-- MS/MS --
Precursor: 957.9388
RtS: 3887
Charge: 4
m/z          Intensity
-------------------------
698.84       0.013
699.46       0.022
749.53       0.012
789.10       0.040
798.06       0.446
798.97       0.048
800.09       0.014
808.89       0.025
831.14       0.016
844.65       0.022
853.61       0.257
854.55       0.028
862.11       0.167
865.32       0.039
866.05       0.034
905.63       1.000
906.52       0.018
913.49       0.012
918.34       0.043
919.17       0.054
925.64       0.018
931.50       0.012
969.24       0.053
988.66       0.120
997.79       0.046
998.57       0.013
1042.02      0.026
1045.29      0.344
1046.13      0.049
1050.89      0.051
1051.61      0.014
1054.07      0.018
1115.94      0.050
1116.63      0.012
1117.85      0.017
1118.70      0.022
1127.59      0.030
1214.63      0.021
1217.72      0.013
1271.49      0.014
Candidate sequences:
  [Acetyl]-MELSDVHC[Carbamidomethyl]LSGSEELYTIQPTPPAGDDGSGSRPQR (fairly high)
PTMs: acetylation on the N-terminus and carbamidomethylation on C8
Formula: C159H250N46O60S2
Precursor mass error: -2.8 ppm
Intensity explained: 40%
Observed mass: 3827.726 Da
Annotated peaks:
* 798.06 = y16^2+
* 844.65 = y8
* 862.11 = y17^2+
* 969.24 = y19^2+
* 988.66 = b17-H2O^2+
* 997.79 = b17^2+
* 1045.29 = b18-H2O^2+
* 1050.89 = y20^2+
* 1127.59 = b9
* 1214.63 = b10

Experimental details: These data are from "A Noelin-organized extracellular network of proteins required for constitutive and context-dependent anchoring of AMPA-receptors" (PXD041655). The study's record names Mus musculus and Rattus norvegicus. Recorded for this sample: method: Orbitrap Elite, nanoLC-MS/MS, CID top-10, positive; genotype: wild type; treatment: affinity purification with anti-GluA1-4 antibody mix. Enzyme used for proteolysis: trypsin. Fragmented by CID. Fragment tolerance: 0.5 m/z.